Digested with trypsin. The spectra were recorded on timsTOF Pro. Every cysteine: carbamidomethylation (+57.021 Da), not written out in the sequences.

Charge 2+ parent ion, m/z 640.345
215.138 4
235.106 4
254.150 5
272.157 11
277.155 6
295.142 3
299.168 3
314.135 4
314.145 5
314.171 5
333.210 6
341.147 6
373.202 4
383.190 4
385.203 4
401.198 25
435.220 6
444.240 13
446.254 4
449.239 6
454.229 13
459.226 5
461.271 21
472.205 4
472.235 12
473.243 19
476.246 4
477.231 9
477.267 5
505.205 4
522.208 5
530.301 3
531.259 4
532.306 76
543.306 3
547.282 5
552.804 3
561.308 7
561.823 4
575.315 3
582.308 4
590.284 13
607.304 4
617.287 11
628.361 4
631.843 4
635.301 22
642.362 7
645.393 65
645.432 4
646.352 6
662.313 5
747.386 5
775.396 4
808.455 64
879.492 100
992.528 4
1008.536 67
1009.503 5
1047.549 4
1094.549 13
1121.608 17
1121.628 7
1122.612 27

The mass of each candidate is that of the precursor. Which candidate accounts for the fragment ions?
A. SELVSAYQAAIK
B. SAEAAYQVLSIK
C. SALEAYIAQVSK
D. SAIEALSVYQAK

SALEAYIAQVSK (C). b and y ions that find a matching peak: 1 for A, 3 for B, 13 for C and 8 for D.

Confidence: confident, 99%
Fragment annotation: internal-AY = 235.106; b3-H2O = 254.150; b3 = 272.157; internal-YI = 277.155; internal-AQV = 299.168; internal-ALE = 314.171; y3 = 333.210; b4-H2O = 383.190; b4 = 401.198; y4-NH3 = 444.240; b5-H2O = 454.229; y4 = 461.271; b5 = 472.235; internal-YIAQ = 476.246; internal-LEAY = 477.231; y5 = 532.306; y10-NH3++ = 552.804; y10++ = 561.308; a6 = 607.304; b6-H2O = 617.287; y6-NH3 = 628.361; precursor-NH3++ = 631.843; b6 = 635.301; y6 = 645.393; y7 = 808.455; y8 = 879.492; y9 = 1008.536; y10 = 1121.628